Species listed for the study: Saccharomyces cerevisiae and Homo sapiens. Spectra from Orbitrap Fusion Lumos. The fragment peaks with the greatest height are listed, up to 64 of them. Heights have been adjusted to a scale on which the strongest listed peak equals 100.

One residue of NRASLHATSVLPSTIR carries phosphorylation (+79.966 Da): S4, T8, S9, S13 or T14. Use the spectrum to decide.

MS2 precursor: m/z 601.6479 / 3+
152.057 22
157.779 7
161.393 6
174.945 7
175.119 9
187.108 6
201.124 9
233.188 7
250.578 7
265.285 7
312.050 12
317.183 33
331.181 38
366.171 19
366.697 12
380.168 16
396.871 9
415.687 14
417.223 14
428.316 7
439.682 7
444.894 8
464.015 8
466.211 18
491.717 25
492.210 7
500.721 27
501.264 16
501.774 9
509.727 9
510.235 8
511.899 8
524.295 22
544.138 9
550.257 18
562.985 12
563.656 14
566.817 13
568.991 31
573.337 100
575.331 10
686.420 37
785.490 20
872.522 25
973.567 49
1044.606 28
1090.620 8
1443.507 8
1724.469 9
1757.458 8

For b6(2+) at 380.168, y9 at 973.567 and y10 at 1044.606, S4 gives a match and placement on T8 gives none. Compatible with y8 at 872.522, y9 at 973.567 and y10 at 1044.606: S4. Not compatible: S9. Compatible with y5 at 573.337, y6 at 686.420 and y9 at 973.567: S4. Not compatible: S13. Localized to S4: NRAS[Phospho]LHATSVLPSTIR.

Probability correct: 99%
Peak identities: 175.119 is y1, 187.108 is SV internal, 331.181 is b6-H3PO4(2+), 366.697 is b7-H3PO4(2+), 380.168 is b6(2+), 415.687 is b7(2+), 417.223 is b8-H3PO4(2+), 466.211 is b8(2+), 500.721 is b9-H2O(2+), 509.727 is b9(2+), 510.235 is b9(2+) iso1, 524.295 is b5-H3PO4, 550.257 is b10-H2O(2+), 566.817 is b11-H3PO4(2+), 568.991 is parent-H3PO4(3+), 573.337 is y5, 686.420 is y6, 785.490 is y7, 872.522 is y8, 973.567 is y9, 1044.606 is y10